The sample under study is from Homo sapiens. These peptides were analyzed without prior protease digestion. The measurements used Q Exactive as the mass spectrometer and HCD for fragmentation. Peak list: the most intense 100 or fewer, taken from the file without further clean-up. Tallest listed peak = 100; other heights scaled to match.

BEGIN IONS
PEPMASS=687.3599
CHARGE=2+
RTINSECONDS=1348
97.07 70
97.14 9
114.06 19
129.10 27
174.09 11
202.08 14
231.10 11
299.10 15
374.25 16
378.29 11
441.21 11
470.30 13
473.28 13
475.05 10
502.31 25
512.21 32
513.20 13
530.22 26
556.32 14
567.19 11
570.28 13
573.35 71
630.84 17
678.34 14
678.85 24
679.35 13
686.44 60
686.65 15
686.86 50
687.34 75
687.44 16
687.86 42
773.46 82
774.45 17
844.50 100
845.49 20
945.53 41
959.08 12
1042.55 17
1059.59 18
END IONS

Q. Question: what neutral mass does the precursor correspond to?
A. That works out to 1372.705 Da: (m/z − 1.00728) × 2.

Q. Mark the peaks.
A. y3 (374.25) | y4 (502.31) | y5 (573.35) | y7 (773.46) | y8 (844.50) | y9^2+ (473.28) | y10 (1059.59) | y12^2+ (630.84) | b1 (114.06) | b5 (530.22) | y1-H2O (129.10) | y5-NH3 (556.32) | y10-NH3 (1042.55) | b5-H2O (512.21) | b5-NH3 (513.20) | parent-NH3^2+ (678.85) | internal SN-CO (174.09) | internal SN (202.08) | parent-NH3^2+ isotope (679.35)

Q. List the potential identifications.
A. (ac)-ASNNTASIAQARK (99%)

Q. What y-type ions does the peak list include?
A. y3, y4, y5, y7, y8, y9, y10 and y12.

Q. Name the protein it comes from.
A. Guanine nucleotide-binding protein G(I)/G(S)/G(O) subunit gamma-2 (GNG2, P59768), residues 2 to 14.

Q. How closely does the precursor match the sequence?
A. The theoretical m/z is 687.3602, which gives an error of -0.5 ppm.

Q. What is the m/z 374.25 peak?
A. Peak at m/z 374.25, assigned y3: the last 3 residues (ARK), charge 1+.